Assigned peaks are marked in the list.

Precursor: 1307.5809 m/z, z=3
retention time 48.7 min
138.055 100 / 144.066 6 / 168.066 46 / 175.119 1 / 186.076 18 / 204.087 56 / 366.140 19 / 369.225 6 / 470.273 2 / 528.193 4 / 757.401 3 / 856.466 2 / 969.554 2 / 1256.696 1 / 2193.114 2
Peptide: no reliable match

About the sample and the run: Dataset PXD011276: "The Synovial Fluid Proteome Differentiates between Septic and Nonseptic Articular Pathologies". Source species: Equus caballus. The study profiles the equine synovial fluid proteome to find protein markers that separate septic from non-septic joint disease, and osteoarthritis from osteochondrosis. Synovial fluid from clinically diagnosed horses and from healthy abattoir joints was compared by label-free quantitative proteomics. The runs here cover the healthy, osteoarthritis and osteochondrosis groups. Enzyme: trypsin. What were the spectra measured on? Q Exactive.